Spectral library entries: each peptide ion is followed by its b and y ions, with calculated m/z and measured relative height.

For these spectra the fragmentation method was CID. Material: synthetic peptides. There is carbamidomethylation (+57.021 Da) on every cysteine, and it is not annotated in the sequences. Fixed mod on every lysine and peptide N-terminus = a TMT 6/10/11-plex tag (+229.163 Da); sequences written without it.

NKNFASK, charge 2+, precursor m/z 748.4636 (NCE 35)
x=344.213 | rel_int=24 | label=b(1)
x=376.276 | rel_int=86 | label=y(1)
x=463.308 | rel_int=100 | label=y(2)
x=481.795 | rel_int=19 | label=b(4) 2+
x=517.313 | rel_int=22 | label=b(5) 2+
x=534.345 | rel_int=71 | label=y(3)
x=560.829 | rel_int=18 | label=b(6) 2+
x=576.861 | rel_int=52 | label=y(6) 2+
x=681.413 | rel_int=80 | label=y(4)
x=701.471 | rel_int=73 | label=b(2)
x=795.456 | rel_int=94 | label=y(5)
x=815.514 | rel_int=83 | label=b(3)
x=962.582 | rel_int=79 | label=b(4)
x=1033.620 | rel_int=99 | label=b(5)
x=1120.651 | rel_int=70 | label=b(6)
x=1152.714 | rel_int=36 | label=y(6)

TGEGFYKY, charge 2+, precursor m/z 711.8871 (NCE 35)
x=331.218 | rel_int=10 | label=b(1)
x=388.239 | rel_int=7 | label=b(2)
x=517.282 | rel_int=59 | label=b(3)
x=518.271 | rel_int=10 | label=y(6) 2+
x=539.339 | rel_int=27 | label=y(2)
x=574.303 | rel_int=10 | label=b(4)
x=621.350 | rel_int=100 | label=b(7) 2+
x=702.402 | rel_int=59 | label=y(3)
x=721.372 | rel_int=14 | label=b(5)
x=849.471 | rel_int=12 | label=y(4)
x=884.435 | rel_int=17 | label=b(6)
x=906.492 | rel_int=64 | label=y(5)
x=1035.535 | rel_int=7 | label=y(6)
x=1092.556 | rel_int=34 | label=y(7)

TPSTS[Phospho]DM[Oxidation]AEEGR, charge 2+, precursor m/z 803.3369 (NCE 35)
x=232.140 | rel_int=3 | label=y(2)
x=331.218 | rel_int=50 | label=b(1)
x=361.183 | rel_int=25 | label=y(3)
x=412.166 | rel_int=1 | label=y(7) 2+
x=428.271 | rel_int=3 | label=b(2)
x=490.226 | rel_int=20 | label=y(4)
x=495.665 | rel_int=3 | label=y(8) 2+
x=515.303 | rel_int=16 | label=b(3)
x=546.189 | rel_int=9 | label=y(9) 2+
x=561.263 | rel_int=23 | label=y(5)
x=589.705 | rel_int=13 | label=y(10) 2+
x=616.350 | rel_int=18 | label=b(4)
x=638.232 | rel_int=9 | label=y(11) 2+
x=708.298 | rel_int=100 | label=y(6)
x=783.349 | rel_int=14 | label=b(5)
x=823.325 | rel_int=30 | label=y(7)
x=898.376 | rel_int=38 | label=b(6)
x=990.323 | rel_int=4 | label=y(8)
x=1045.411 | rel_int=7 | label=b(7)
x=1091.371 | rel_int=2 | label=y(9)
x=1116.448 | rel_int=9 | label=b(8)
x=1178.403 | rel_int=16 | label=y(10)
x=1245.491 | rel_int=9 | label=b(9)
x=1275.456 | rel_int=40 | label=y(11)
x=1374.533 | rel_int=13 | label=b(10)
x=1431.555 | rel_int=6 | label=b(11)

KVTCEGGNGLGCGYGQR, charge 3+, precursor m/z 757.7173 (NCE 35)
x=294.218 | rel_int=8 | label=b(1) 2+
x=303.178 | rel_int=4 | label=y(2)
x=343.752 | rel_int=8 | label=b(2) 2+
x=360.199 | rel_int=6 | label=y(3)
x=394.276 | rel_int=8 | label=b(3) 2+
x=455.714 | rel_int=4 | label=y(8) 2+
x=474.291 | rel_int=18 | label=b(4) 2+
x=523.262 | rel_int=10 | label=y(4)
x=538.812 | rel_int=75 | label=b(5) 2+
x=541.246 | rel_int=4 | label=y(10) 2+
x=567.323 | rel_int=20 | label=b(6) 2+
x=569.757 | rel_int=6 | label=y(11) 2+
x=580.284 | rel_int=22 | label=y(5)
x=587.428 | rel_int=12 | label=b(1)
x=595.834 | rel_int=16 | label=b(7) 2+
x=598.267 | rel_int=4 | label=y(12) 2+
x=652.855 | rel_int=80 | label=b(8) 2+
x=662.789 | rel_int=10 | label=y(13) 2+
x=681.366 | rel_int=100 | label=b(9) 2+
x=686.497 | rel_int=25 | label=b(2)
x=737.908 | rel_int=73 | label=b(10) 2+
x=740.314 | rel_int=65 | label=y(6)
x=742.804 | rel_int=53 | label=y(14) 2+
x=766.419 | rel_int=18 | label=b(11) 2+
x=787.544 | rel_int=8 | label=b(3)
x=793.328 | rel_int=6 | label=y(15) 2+
x=797.336 | rel_int=67 | label=y(7)
x=842.862 | rel_int=6 | label=y(16) 2+
x=846.434 | rel_int=16 | label=b(12) 2+
x=874.945 | rel_int=12 | label=b(13) 2+
x=910.420 | rel_int=14 | label=y(8)
x=947.575 | rel_int=10 | label=b(4)
x=956.477 | rel_int=24 | label=b(14) 2+
x=967.441 | rel_int=33 | label=y(9)
x=984.987 | rel_int=16 | label=b(15) 2+
x=1049.016 | rel_int=39 | label=b(16) 2+
x=1076.617 | rel_int=6 | label=b(5)
x=1081.484 | rel_int=8 | label=y(10)
x=1133.639 | rel_int=4 | label=b(6)
x=1138.506 | rel_int=10 | label=y(11)
x=1190.660 | rel_int=4 | label=b(7)
x=1195.527 | rel_int=22 | label=y(12)
x=1324.570 | rel_int=4 | label=y(13)
x=1484.600 | rel_int=6 | label=y(14)
x=1585.648 | rel_int=4 | label=y(15)
x=1684.717 | rel_int=2 | label=y(16)

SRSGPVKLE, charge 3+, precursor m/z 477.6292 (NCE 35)
x=148.060 | rel_int=9 | label=y(1)
x=237.155 | rel_int=27 | label=b(2) 2+
x=261.145 | rel_int=29 | label=y(2)
x=280.671 | rel_int=24 | label=b(3) 2+
x=309.705 | rel_int=24 | label=y(3) 2+
x=317.202 | rel_int=27 | label=b(1)
x=357.708 | rel_int=18 | label=b(5) 2+
x=359.239 | rel_int=16 | label=y(4) 2+
x=407.243 | rel_int=29 | label=b(6) 2+
x=407.765 | rel_int=18 | label=y(5) 2+
x=436.276 | rel_int=20 | label=y(6) 2+
x=557.843 | rel_int=11 | label=y(8) 2+
x=560.335 | rel_int=9 | label=b(3)
x=585.872 | rel_int=40 | label=b(7) 2+
x=617.357 | rel_int=9 | label=b(4)
x=618.402 | rel_int=100 | label=y(3)
x=642.414 | rel_int=16 | label=b(8) 2+
x=714.410 | rel_int=7 | label=b(5)
x=717.471 | rel_int=16 | label=y(4)
x=813.478 | rel_int=13 | label=b(6)
x=814.524 | rel_int=24 | label=y(5)
x=871.545 | rel_int=13 | label=y(6)
x=958.577 | rel_int=9 | label=y(7)

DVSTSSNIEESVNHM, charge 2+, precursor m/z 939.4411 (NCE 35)
x=287.117 | rel_int=7 | label=y(2)
x=345.197 | rel_int=26 | label=b(1)
x=401.160 | rel_int=7 | label=y(3)
x=444.266 | rel_int=7 | label=b(2)
x=531.298 | rel_int=7 | label=b(3)
x=580.256 | rel_int=4 | label=y(10) 2+
x=587.261 | rel_int=11 | label=y(5)
x=632.345 | rel_int=7 | label=b(4)
x=716.303 | rel_int=15 | label=y(6)
x=717.812 | rel_int=7 | label=y(13) 2+
x=719.377 | rel_int=22 | label=b(5)
x=767.346 | rel_int=89 | label=y(14) 2+
x=806.409 | rel_int=15 | label=b(6)
x=845.346 | rel_int=19 | label=y(7)
x=864.916 | rel_int=100 | label=b(14) 2+
x=920.452 | rel_int=33 | label=b(7)
x=1033.536 | rel_int=26 | label=b(8)
x=1072.473 | rel_int=7 | label=y(9)
x=1159.505 | rel_int=11 | label=y(10)
x=1162.579 | rel_int=22 | label=b(9)
x=1246.537 | rel_int=7 | label=y(11)
x=1291.621 | rel_int=30 | label=b(10)
x=1378.654 | rel_int=7 | label=b(11)
x=1434.617 | rel_int=7 | label=y(13)
x=1477.722 | rel_int=19 | label=b(12)
x=1533.685 | rel_int=19 | label=y(14)
x=1591.765 | rel_int=30 | label=b(13)

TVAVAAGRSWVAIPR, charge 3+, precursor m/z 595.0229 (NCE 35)
x=175.119 | rel_int=3 | label=y(1)
x=272.172 | rel_int=10 | label=y(2)
x=331.218 | rel_int=6 | label=b(1)
x=385.256 | rel_int=3 | label=y(3)
x=430.286 | rel_int=5 | label=b(2)
x=456.293 | rel_int=14 | label=y(4)
x=478.298 | rel_int=22 | label=b(8) 2+
x=492.791 | rel_int=2 | label=y(8) 2+
x=501.323 | rel_int=15 | label=b(3)
x=521.301 | rel_int=5 | label=y(9) 2+
x=555.361 | rel_int=15 | label=y(5)
x=556.820 | rel_int=50 | label=y(10) 2+
x=600.392 | rel_int=14 | label=b(4)
x=614.854 | rel_int=11 | label=b(10) 2+
x=641.873 | rel_int=6 | label=y(12) 2+
x=664.388 | rel_int=29 | label=b(11) 2+
x=671.429 | rel_int=17 | label=b(5)
x=677.391 | rel_int=16 | label=y(13) 2+
x=699.906 | rel_int=100 | label=b(12) 2+
x=726.925 | rel_int=22 | label=y(14) 2+
x=741.441 | rel_int=12 | label=y(6)
x=742.466 | rel_int=24 | label=b(6)
x=756.448 | rel_int=61 | label=b(13) 2+
x=799.488 | rel_int=6 | label=b(7)
x=804.975 | rel_int=12 | label=b(14) 2+
x=828.473 | rel_int=25 | label=y(7)
x=1398.806 | rel_int=2 | label=b(12)

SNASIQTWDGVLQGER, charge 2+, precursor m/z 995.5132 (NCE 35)
x=701.394 | rel_int=3 | label=y(6)
x=702.398 | rel_int=2 | label=b(5)
x=830.457 | rel_int=27 | label=b(6)
x=873.442 | rel_int=12 | label=y(8)
x=931.505 | rel_int=18 | label=b(7)
x=1059.522 | rel_int=12 | label=y(9)
x=1117.584 | rel_int=7 | label=b(8)
x=1160.569 | rel_int=17 | label=y(10)
x=1232.611 | rel_int=100 | label=b(9)
x=1288.628 | rel_int=15 | label=y(11)
x=1289.632 | rel_int=15 | label=b(10)
x=1388.701 | rel_int=10 | label=b(11)
x=1401.712 | rel_int=8 | label=y(12)
x=1488.744 | rel_int=12 | label=y(13)
x=1501.785 | rel_int=7 | label=b(12)
x=1559.781 | rel_int=5 | label=y(14)
x=1629.843 | rel_int=5 | label=b(13)
x=1673.824 | rel_int=5 | label=y(15)
x=1815.907 | rel_int=8 | label=b(15)

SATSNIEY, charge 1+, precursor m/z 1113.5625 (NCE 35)
x=317.202 | rel_int=1 | label=b(1)
x=388.239 | rel_int=5 | label=b(2)
x=489.287 | rel_int=10 | label=b(3)
x=576.319 | rel_int=10 | label=b(4)
x=690.362 | rel_int=63 | label=b(5)
x=803.446 | rel_int=65 | label=b(6)
x=932.489 | rel_int=100 | label=b(7)

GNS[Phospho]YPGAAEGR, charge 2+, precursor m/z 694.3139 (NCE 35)
x=232.140 | rel_int=20 | label=y(2)
x=287.192 | rel_int=7 | label=b(1)
x=361.183 | rel_int=4 | label=y(3)
x=401.235 | rel_int=10 | label=b(2)
x=432.220 | rel_int=9 | label=y(4)
x=503.257 | rel_int=5 | label=y(5)
x=551.222 | rel_int=3 | label=y(10) 2+
x=560.279 | rel_int=8 | label=y(6)
x=568.233 | rel_int=4 | label=b(3)
x=657.331 | rel_int=94 | label=y(7)
x=731.296 | rel_int=2 | label=b(4)
x=820.395 | rel_int=100 | label=y(8)
x=885.371 | rel_int=3 | label=b(6)
x=956.408 | rel_int=9 | label=b(7)
x=987.393 | rel_int=4 | label=y(9)
x=1027.445 | rel_int=6 | label=b(8)
x=1156.487 | rel_int=17 | label=b(9)
x=1213.509 | rel_int=6 | label=b(10)